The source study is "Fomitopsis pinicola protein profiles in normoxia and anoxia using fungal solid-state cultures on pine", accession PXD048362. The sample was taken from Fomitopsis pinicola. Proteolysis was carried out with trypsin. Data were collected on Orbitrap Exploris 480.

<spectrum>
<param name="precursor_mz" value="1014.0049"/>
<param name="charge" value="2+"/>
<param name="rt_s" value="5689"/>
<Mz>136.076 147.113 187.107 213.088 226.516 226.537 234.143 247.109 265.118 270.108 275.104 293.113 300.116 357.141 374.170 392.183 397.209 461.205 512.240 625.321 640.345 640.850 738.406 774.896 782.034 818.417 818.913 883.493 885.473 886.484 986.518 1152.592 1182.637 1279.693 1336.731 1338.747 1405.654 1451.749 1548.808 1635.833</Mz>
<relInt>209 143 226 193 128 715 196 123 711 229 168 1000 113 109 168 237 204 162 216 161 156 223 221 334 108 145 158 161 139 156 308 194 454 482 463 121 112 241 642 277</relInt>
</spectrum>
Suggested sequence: EYVSPDGPPVTFLLDYSK
Probability: 0.99
Formula: C95H139N19O30 | Monoisotopic mass: 2025.9935 Da | Backbone bonds with an ion: 15 of 17 | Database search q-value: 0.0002 | From protein: Glucose-6-phosphate isomerase (FOMPIDRAFT_1033695, S8F3E9) | Residues: 45-62 | Neutral mass: 2025.995 Da | Order taken from the database: E1-Y2, P9-V10
Ions assigned:
y1 147.113
y2 234.143
y3 397.209
y4 512.240
y5 625.321
y6 738.406
y7 885.473
y8 986.518
y10 1182.637
y11 1279.693
y11++ 640.345
y12 1336.731
y13 1451.749
y14 1548.808
y14++ 774.896
y15 1635.833
y15++ 818.417
b2 293.113
b3 392.183
b2-H2O 275.104
b3-H2O 374.170
b4-H2O 461.205
a2 265.118
int VS 187.107
int PD 213.088
int PDG 270.108
int SPDG 357.141
imm. Y 136.076
y11++ isotope 640.850
y15++ isotope 818.913
y7 isotope 886.484